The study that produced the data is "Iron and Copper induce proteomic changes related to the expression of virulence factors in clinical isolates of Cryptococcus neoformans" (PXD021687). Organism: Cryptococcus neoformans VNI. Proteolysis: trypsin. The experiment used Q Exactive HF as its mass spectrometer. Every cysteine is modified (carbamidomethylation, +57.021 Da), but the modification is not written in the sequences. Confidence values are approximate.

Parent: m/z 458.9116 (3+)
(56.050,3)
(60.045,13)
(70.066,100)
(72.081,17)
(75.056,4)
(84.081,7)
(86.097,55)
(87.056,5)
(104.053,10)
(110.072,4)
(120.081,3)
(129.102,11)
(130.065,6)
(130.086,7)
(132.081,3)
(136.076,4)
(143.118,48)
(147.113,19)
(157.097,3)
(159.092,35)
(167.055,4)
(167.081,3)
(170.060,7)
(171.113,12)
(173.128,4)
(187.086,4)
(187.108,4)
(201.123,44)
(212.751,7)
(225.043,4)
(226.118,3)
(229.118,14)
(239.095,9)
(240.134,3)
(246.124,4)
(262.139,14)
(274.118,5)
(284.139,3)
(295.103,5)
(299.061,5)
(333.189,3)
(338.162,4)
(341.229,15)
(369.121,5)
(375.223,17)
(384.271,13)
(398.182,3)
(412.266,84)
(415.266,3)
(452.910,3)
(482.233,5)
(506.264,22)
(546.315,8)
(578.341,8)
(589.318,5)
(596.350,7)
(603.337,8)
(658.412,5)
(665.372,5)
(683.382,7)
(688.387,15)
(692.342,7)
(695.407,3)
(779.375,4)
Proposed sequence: RLAAPSSWMLDK (prob. 0.99)
Molecular formula: C61H99N17O17S
Calculated mass: 1373.7126 Da
Explained intensity: 71%
Protein: 40S ribosomal protein S4 (CNAG_00640, J9VF99)
Organism: Cryptococcus neoformans
Fragment assignments: 60.045: imm. S | 70.066: imm. P | 84.081: imm. K-NH3 | 86.097: imm. L/I | 104.053: imm. M | 129.102: y1-H2O | 130.086: y1-NH3 | 147.113: y1 | 159.092: imm. W | 201.123: int LD-CO | 229.118: int LD | 240.134: int AAP | 246.124: int SW-CO | 262.139: y2 | 274.118: int SW | 333.189: b7-H2O(2+) | 338.162: y5-NH3(2+) | 341.229: b3 | 375.223: y3 | 384.271: a4 | 412.266: b4 | 452.910: precursor-H2O(3+) | 482.233: y8(2+) | 506.264: y4 | 578.341: b6-H2O | 596.350: b6 | 665.372: b7-H2O | 683.382: b7 | 692.342: y5 | 779.375: y6